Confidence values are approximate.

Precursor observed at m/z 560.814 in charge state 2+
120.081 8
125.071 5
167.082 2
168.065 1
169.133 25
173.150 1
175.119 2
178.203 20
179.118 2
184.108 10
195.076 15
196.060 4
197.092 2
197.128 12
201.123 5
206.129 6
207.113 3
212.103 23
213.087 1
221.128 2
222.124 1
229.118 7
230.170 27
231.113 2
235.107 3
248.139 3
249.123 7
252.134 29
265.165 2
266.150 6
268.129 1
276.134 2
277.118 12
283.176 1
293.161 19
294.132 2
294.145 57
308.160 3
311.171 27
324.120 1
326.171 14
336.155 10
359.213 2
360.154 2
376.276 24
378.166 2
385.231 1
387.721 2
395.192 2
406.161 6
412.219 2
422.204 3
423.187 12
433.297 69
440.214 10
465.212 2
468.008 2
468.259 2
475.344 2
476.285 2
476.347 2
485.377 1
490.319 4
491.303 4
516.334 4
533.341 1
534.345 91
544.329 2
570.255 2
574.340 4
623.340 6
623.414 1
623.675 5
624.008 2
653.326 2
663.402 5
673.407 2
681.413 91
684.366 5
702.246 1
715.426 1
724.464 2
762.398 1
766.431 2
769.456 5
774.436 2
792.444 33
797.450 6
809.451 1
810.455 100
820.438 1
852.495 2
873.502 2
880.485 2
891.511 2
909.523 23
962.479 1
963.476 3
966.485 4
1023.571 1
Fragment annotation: 376.28: y1, 433.30: y2, 534.35: y3, 681.41: y4, 810.46: y5, 909.52: y6, 212.10: b2, 311.17: b3, 440.21: b4, 516.33: y3-H2O, 663.40: y4-H2O, 792.44: y5-H2O, 891.51: y6-H2O, 195.08: b2-NH3, 293.16: b3-H2O, 294.15: b3-NH3, 422.20: b4-H2O, 423.19: b4-NH3, 570.26: b5-NH3, 184.11: a2, 283.18: a3, 412.22: a4, 169.13: PV-CO internal, 197.13: PV internal, 201.12: VE-CO internal, 221.13: FT-CO internal, 229.12: VE internal, 231.11: FT-H2O internal, 249.12: FT internal, 277.12: EF internal, 308.16: PVE-H2O internal, 326.17: PVE internal, 360.15: EFT-H2O internal, 378.17: EFT internal, 120.08: imm(F), 230.17: cleaved tag
Proposed peptide: NPVEFTGK[+229.1629] (0.99)
Calculated monoisotopic mass: 1119.6127 Da
Intensity explained: 78%
Backbone bonds with an ion: 6 of 7
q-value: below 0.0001
Protein: Flavin-containing monooxygenase 5 (Fmo5, P97872)
Protein positions: 179-186
Organism: Mus musculus
Observed mass: 1119.613 Da
Order not shown by the fragments: N1-P2

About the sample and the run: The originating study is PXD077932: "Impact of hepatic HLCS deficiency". The specimen is from Mus musculus. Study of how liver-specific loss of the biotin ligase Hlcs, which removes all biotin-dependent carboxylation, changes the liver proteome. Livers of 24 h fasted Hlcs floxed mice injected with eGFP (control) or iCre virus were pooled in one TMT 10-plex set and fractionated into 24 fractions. The sample: run type: fraction series; material: liver; genotype: Hlcs floxed; time: 24 h fasted; tmt mix: eGFP-injected control and iCre-injected Hlcs liver knockout; fraction: 21. The sample was digested using trypsin. MS/MS on Orbitrap Fusion Lumos, fragmentation by HCD.